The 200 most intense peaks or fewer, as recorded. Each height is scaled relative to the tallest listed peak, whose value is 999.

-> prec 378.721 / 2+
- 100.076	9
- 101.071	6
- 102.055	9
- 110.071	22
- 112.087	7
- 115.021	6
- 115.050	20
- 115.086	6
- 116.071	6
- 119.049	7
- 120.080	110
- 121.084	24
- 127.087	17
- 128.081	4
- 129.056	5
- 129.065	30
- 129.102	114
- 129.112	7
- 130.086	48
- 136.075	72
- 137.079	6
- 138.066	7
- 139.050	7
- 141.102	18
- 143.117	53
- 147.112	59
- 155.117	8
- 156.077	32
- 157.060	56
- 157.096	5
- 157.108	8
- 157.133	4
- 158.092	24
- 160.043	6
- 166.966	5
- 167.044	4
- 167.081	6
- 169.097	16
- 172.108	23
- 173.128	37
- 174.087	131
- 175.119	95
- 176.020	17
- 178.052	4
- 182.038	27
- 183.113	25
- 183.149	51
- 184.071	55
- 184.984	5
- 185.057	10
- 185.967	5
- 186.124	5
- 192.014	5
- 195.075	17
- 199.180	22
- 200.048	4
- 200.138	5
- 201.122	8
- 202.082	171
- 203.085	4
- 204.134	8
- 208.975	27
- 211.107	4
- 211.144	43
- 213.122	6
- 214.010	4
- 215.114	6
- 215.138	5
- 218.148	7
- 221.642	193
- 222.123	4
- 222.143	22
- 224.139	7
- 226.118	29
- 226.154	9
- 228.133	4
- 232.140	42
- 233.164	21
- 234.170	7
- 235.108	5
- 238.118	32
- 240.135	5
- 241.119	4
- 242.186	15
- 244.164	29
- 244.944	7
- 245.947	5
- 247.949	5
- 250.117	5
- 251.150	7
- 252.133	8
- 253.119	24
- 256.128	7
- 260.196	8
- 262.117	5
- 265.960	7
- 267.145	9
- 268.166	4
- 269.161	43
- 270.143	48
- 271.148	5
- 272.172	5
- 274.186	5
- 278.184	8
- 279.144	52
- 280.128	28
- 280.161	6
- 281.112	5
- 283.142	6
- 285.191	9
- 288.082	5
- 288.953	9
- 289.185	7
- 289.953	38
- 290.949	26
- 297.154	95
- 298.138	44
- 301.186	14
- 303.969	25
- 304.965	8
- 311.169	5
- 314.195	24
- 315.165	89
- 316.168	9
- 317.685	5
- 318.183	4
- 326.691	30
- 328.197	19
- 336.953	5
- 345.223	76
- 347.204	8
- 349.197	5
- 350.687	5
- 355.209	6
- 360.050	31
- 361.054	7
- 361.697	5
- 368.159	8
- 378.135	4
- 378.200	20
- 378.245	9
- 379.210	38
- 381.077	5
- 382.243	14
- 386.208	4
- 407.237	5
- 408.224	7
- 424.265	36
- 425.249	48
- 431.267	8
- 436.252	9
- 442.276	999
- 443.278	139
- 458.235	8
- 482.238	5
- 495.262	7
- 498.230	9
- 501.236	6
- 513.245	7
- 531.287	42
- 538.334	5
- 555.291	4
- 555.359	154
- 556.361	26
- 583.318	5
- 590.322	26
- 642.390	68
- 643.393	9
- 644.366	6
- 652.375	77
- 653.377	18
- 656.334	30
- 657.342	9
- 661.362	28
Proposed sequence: NSLPLGR
Estimated probability: 99%
Modifications: none
Theoretical neutral mass: 755.4290 Da
Matched intensity: 56%
Bond coverage: 6 of 6
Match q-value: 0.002
Protein: Trafficking protein particle complex subunit 13 homolog (DDB_G0269062, Q55EX6)
Location: 315-321
Measured neutral mass: 755.427 Da
Assignments: 175.119 y1 | 232.140 y2 | 345.223 y3 | 442.276 y4 | 221.642 y4++ | 555.359 y5 | 278.184 y5++ | 642.390 y6 | 202.082 b2 | 315.165 b3 | 157.108 y1-H2O | 158.092 y1-NH3 | 215.114 y2-NH3 | 328.197 y3-NH3 | 424.265 y4-H2O | 425.249 y4-NH3 | 538.334 y5-NH3 | 184.071 b2-H2O | 185.057 b2-NH3 | 297.154 b3-H2O | 298.138 b3-NH3 | 174.087 a2 | 173.128 internal SL-CO | 183.113 internal SL-H2O | 183.149 internal LP-CO | 201.122 internal SL | 211.144 internal LP | 268.166 internal PLG | 112.087 imm R-NH3 | 129.112 imm R | 203.085 b2 13C | 222.143 y4++ 13C | 316.168 b3 13C | 443.278 y4 13C | 556.361 y5 13C | 643.393 y6 13C

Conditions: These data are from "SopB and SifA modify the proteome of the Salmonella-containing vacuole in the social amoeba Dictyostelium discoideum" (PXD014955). The study's record names Dictyostelium discoideum and Salmonella enterica subsp. enterica serovar Typhimurium str. 14028S. Conditions of this sample: fraction: gel slice 5. Digestion: trypsin. The instrument in this experiment was Q Exactive; ions were fragmented by HCD.